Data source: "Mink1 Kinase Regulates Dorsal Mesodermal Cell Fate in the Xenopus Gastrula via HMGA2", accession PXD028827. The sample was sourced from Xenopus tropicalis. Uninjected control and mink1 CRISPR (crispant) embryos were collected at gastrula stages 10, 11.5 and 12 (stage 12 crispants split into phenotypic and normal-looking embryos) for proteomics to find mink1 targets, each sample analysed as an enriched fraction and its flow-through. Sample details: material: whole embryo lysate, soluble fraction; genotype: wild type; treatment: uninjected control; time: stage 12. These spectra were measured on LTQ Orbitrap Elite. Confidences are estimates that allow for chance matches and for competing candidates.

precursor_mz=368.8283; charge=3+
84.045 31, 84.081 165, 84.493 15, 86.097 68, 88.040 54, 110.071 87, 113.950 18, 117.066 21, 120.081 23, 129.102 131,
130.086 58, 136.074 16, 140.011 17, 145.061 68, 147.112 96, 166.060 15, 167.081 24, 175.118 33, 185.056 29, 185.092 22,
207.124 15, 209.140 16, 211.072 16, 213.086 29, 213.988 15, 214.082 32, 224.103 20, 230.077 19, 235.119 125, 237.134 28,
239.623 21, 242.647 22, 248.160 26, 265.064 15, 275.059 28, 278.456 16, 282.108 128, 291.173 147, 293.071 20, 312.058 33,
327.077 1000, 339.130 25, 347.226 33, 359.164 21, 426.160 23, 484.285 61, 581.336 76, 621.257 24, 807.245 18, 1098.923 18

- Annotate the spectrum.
  immonium K-NH3 = 84.081 | y5^2 = 291.173 | y1-H2O = 129.102 | y1 = 147.112 | immonium H = 110.071 | y5 = 581.336 | b2 = 145.061 | y4 = 484.285 | y1-NH3 = 130.086 | immonium D = 88.040 | y3 = 347.226 | b3 = 312.058 | b3-H3PO4 = 214.082 | y2 = 248.160 | b5-H3PO4 = 426.160 | y4^2 = 242.647 | a2 = 117.066

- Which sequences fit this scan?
  SGS(+79.97)PDPHVTK
Probability: 0.99

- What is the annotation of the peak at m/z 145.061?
  The annotation at m/z 145.061 is b2, which stands for the first 2 residues (SG), charge 1+.

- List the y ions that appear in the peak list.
  y1, y2, y3, y4 and y5.

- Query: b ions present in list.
  b2 and b3.